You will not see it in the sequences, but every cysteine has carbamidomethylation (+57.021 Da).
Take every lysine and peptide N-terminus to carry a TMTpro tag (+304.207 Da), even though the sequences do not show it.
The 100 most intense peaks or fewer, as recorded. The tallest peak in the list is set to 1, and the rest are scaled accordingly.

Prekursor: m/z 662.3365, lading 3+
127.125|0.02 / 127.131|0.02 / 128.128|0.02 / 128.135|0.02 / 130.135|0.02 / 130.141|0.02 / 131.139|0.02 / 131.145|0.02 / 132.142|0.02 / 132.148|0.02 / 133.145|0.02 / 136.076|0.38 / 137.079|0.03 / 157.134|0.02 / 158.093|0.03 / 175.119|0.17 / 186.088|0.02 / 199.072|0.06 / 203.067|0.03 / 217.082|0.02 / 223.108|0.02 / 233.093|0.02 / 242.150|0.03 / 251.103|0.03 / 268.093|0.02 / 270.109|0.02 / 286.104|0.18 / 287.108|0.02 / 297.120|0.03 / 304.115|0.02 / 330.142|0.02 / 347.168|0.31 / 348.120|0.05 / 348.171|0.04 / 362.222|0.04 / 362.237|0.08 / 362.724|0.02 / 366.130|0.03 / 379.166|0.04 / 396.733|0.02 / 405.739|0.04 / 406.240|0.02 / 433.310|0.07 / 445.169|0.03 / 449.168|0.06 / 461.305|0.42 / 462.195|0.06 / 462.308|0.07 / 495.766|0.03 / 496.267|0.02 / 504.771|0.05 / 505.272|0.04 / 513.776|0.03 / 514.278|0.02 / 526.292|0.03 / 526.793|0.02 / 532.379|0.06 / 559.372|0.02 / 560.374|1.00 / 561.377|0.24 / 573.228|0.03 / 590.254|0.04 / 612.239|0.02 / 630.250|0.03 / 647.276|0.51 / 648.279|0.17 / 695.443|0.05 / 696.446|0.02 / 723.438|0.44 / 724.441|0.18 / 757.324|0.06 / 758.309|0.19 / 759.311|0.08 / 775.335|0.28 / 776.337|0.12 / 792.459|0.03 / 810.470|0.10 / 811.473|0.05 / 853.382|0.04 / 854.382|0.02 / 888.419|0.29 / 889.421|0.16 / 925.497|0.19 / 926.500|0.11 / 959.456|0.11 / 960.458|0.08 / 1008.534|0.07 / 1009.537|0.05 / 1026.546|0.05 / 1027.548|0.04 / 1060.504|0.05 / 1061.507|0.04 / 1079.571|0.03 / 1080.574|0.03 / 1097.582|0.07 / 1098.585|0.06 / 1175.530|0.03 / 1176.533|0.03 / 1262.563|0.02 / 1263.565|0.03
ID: GVVYSDTALQGQDGDR (near certain)
Mods: only the fixed ones | Precursor error: +2.7 ppm | Intensity explained: 93% | Backbone bonds with an ion: 14 of 15 | Taxon: Mus musculus | Observed mass: 1983.988 Da
Ions assigned: 127.13: reporter ion | 127.13: reporter ion | 128.13: reporter ion | 128.14: reporter ion | 130.14: reporter ion | 130.14: reporter ion | 131.14: reporter ion | 131.15: reporter ion | 132.14: reporter ion | 132.15: reporter ion | 133.15: reporter ion | 136.08: immonium Y | 137.08: immonium Y isotope | 158.09: y1-NH3 | 175.12: y1 | 186.09: int(QG) | 199.07: int(DT-H2O) | 203.07: int(SD) | 217.08: int(DT) | 223.11: int(YS-CO) | 233.09: int(YS-H2O) | 242.15: int(LQ) | 251.10: int(YS) | 286.10: int(SDT-H2O) | 287.11: int(SDT-H2O) isotope | 304.12: int(SDT) | 330.14: y3-NH3 | 347.17: y3 | 348.12: int(YSD-H2O) | 348.17: y3 isotope | 362.24: b1 | 366.13: int(YSD) | 379.17: y7-H2O²⁺ | 433.31: a2 | 445.17: y4-NH3 | 461.31: b2 | 462.20: y4 | 462.31: b2 isotope | 532.38: a3 | 560.37: b3 | 561.38: b3 isotope | 573.23: y5-NH3 | 590.25: y5 | 630.25: y6-NH3 | 647.28: y6 | 648.28: y6 isotope | 695.44: a4 | 696.45: a4 isotope | 723.44: b4 | 724.44: b4 isotope | 757.32: y7-H2O | 758.31: y7-NH3 | 759.31: y7-NH3 isotope | 775.34: y7 | 776.34: y7 isotope | 792.46: b5-H2O | 810.47: b5 | 811.47: b5 isotope | 888.42: y8 | 889.42: y8 isotope | 925.50: b6 | 926.50: b6 isotope | 959.46: y9 | 960.46: y9 isotope | 1008.53: b7-H2O | 1009.54: b7-H2O isotope | 1026.55: b7 | 1027.55: b7 isotope | 1060.50: y10 | 1061.51: y10 isotope | 1079.57: b8-H2O | 1080.57: b8-H2O isotope | 1097.58: b8 | 1098.59: b8 isotope | 1175.53: y11 | 1176.53: y11 isotope | 1262.56: y12 | 1263.57: y12 isotope

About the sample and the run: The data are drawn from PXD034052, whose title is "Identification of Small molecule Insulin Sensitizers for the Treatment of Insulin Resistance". The biological source of the sample is Mus musculus. Conditions of this sample: multiplex: pooled TMTpro-16plex channels of mixed experimental conditions. The protease used was trypsin. Note that the data were acquired on Orbitrap Eclipse with HCD fragmentation.